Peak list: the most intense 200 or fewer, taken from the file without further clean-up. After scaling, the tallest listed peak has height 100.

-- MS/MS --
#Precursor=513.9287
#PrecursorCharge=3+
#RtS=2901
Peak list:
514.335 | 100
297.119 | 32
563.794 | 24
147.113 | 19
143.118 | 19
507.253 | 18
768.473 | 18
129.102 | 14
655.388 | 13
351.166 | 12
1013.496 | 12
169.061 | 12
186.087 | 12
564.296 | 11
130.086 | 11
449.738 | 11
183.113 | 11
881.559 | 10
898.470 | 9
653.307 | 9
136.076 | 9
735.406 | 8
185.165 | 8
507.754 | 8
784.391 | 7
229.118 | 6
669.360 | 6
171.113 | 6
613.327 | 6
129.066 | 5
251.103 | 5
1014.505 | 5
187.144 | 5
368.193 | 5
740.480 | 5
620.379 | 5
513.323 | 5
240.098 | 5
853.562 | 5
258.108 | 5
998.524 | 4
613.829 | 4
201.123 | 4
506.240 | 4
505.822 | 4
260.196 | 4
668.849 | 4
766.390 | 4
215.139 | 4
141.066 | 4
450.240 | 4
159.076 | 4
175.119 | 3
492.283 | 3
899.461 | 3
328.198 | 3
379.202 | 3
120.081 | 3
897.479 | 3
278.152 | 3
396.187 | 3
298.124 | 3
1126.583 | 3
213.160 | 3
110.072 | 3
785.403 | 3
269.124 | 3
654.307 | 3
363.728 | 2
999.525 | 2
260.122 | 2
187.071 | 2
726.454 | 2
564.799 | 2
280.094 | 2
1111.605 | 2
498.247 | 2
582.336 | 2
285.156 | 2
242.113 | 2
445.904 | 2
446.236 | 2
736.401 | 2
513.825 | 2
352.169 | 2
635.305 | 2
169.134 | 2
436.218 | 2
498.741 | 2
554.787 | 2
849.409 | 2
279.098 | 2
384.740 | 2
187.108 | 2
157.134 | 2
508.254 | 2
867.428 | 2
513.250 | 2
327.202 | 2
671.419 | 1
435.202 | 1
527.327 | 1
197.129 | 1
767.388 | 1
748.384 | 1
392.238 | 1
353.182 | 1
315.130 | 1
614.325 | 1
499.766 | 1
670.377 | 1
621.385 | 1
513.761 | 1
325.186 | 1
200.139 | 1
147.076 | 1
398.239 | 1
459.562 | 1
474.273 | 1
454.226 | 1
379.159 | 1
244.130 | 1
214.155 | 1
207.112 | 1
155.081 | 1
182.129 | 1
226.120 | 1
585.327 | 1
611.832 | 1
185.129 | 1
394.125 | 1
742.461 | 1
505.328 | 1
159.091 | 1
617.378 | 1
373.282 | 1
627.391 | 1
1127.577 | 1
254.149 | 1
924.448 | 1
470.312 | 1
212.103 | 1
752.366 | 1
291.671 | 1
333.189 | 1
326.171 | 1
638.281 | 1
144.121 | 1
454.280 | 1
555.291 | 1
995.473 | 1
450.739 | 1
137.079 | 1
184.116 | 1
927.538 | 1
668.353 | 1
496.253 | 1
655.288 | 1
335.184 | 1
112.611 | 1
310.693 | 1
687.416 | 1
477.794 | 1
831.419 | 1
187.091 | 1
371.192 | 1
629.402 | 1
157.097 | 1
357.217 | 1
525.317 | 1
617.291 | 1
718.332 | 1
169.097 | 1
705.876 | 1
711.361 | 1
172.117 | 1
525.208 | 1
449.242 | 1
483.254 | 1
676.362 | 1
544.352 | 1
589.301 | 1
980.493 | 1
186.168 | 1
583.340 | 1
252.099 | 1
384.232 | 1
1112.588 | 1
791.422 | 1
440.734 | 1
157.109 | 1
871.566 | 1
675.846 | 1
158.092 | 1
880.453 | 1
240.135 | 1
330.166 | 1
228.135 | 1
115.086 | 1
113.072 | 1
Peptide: EGQVLDYDKLTMK
Reliability: 0.99
Lower-ranked matches: none close
Formula: C67H110N16O23S
Calculated monoisotopic mass: 1538.7650 Da
Precursor error: -0.5 ppm
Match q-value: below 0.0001
From protein: DNA-directed RNA polymerase subunit alpha (rpoA, A1B052)
Organism: Paracoccus denitrificans
Stretches of unproven order: E1-G2
Labelled peaks: 147.113 = y1, 278.152 = y2, 379.202 = y3, 492.283 = y4, 620.379 = y5, 310.693 = y5²⁺, 735.406 = y6, 898.470 = y7, 449.738 = y7²⁺, 1013.496 = y8, 507.253 = y8²⁺, 1126.583 = y9, 563.794 = y9²⁺, 613.327 = y10²⁺, 187.071 = b2, 315.130 = b3, 129.102 = y1-H2O, 130.086 = y1-NH3, 474.273 = y4-H2O, 880.453 = y7-H2O, 440.734 = y7-H2O²⁺, 498.247 = y8-H2O²⁺, 498.741 = y8-NH3²⁺, 554.787 = y9-H2O²⁺, 668.353 = y11-H2O²⁺, 668.849 = y11-NH3²⁺, 169.061 = b2-H2O, 297.119 = b3-H2O, 396.187 = b4-H2O, 159.076 = a2, 158.092 = internal GQ-CO, 185.165 = internal VL-CO, 186.087 = internal GQ, 187.144 = internal LT-CO, 197.129 = internal LT-H2O, 200.139 = internal QV-CO, 201.123 = internal LD-CO, 213.160 = internal VL, 215.139 = internal LT, 228.135 = internal QV, 229.118 = internal LD, 244.130 = internal DK, 251.103 = internal DY-CO, 279.098 = internal DY, 285.156 = internal GQV, 394.125 = internal DYD, 398.239 = internal GQVL, 136.076 = Y immonium, 137.079 = Y immonium 13C, 186.168 = internal VL-CO 13C, 187.091 = internal GQ 13C, 298.124 = b3-H2O 13C, 450.240 = y7²⁺ 13C, 450.739 = y7²⁺ 13C2, 507.754 = y8²⁺ 13C, 508.254 = y8²⁺ 13C2, 555.291 = y9-H2O²⁺ 13C, 564.296 = y9²⁺ 13C, 564.799 = y9²⁺ 13C2, 613.829 = y10²⁺ 13C, 614.325 = y10²⁺ 13C2, 621.385 = y5 13C, 1127.577 = y9 13C
Likely interfering peptide: GIEQITLDSGAGHLK, charge 3, m/z 513.61; its peaks: 171.113 = b2, 260.196 = y2, 454.280 = y4, 525.317 = y5, 582.336 = y6, 784.391 = y8, 897.479 = y9, 998.524 = y10, 1014.505 = b10, 1111.605 = y11

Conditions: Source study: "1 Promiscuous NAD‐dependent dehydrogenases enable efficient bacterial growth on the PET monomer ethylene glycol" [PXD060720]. Organism(s): Paracoccus denitrificans SD1. Proteins were digested with trypsin. Acquired on Orbitrap Exploris 480 with HCD.